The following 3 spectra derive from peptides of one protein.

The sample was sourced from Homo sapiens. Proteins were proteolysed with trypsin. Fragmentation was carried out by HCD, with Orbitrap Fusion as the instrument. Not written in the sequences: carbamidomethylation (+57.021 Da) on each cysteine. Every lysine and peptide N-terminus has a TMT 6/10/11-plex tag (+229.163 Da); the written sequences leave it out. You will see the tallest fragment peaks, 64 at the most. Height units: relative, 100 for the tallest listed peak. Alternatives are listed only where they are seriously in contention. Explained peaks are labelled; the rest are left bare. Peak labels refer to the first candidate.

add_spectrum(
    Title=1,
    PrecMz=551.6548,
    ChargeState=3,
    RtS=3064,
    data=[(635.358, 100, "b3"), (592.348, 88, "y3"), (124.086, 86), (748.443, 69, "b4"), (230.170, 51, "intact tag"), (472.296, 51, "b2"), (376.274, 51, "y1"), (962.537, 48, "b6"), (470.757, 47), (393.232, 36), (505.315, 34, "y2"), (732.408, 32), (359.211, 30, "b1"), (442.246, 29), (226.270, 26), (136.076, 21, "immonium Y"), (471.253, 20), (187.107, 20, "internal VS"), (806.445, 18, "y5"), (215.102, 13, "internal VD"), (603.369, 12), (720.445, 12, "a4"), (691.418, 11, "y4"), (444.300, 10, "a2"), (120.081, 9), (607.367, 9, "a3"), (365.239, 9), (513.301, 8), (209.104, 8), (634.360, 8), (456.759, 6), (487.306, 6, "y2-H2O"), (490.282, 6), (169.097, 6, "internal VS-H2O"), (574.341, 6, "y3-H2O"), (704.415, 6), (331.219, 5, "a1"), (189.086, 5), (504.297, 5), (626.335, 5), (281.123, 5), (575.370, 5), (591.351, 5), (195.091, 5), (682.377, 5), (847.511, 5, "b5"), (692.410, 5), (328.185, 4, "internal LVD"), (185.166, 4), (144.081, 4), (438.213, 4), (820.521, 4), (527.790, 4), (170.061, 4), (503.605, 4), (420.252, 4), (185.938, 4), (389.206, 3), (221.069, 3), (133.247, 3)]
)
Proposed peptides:
1. EIYLVDVSEK: 0.99

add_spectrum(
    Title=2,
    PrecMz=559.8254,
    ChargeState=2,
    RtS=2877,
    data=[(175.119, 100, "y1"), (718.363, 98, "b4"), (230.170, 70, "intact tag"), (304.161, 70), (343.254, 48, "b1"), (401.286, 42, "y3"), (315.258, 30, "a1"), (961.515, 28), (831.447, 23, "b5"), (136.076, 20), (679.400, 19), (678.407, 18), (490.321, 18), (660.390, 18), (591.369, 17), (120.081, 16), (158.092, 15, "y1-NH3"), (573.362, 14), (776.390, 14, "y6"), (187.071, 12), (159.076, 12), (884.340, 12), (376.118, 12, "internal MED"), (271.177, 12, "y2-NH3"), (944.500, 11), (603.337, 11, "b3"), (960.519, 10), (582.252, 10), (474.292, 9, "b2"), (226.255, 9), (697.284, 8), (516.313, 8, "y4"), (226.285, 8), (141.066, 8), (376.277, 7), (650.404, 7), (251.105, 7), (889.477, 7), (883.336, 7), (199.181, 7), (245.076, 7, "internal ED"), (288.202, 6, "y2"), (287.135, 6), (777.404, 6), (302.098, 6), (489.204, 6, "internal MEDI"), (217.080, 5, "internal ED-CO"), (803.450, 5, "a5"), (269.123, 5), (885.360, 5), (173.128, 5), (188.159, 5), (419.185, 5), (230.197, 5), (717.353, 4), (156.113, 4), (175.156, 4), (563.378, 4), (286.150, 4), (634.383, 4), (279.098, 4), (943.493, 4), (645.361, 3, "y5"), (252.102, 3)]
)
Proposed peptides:
1. IMEDIIR: 0.99

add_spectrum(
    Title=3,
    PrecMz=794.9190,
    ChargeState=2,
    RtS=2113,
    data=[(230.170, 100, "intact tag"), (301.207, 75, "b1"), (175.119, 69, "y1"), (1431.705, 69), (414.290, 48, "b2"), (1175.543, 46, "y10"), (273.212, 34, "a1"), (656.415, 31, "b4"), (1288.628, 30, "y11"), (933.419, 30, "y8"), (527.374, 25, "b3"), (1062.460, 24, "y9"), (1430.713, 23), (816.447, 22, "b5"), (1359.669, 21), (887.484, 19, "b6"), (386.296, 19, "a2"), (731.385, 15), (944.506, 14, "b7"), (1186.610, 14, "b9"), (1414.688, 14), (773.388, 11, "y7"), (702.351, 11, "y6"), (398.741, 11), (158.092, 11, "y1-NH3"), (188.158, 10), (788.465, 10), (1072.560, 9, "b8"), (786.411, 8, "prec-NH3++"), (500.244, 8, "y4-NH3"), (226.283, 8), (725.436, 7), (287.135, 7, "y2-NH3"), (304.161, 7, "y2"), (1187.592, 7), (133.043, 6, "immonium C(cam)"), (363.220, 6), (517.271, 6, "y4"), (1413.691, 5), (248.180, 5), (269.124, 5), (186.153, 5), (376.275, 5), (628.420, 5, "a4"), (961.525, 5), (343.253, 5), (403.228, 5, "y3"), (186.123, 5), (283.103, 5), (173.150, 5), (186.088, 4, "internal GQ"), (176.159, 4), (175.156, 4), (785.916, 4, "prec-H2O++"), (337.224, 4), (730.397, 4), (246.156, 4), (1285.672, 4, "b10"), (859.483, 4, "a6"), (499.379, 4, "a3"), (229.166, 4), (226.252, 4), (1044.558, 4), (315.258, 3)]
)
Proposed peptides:
1. AILECAGQNVER: 0.99

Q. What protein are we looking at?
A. Protein mono-ADP-ribosyltransferase PARP14 (PARP14, Q460N5).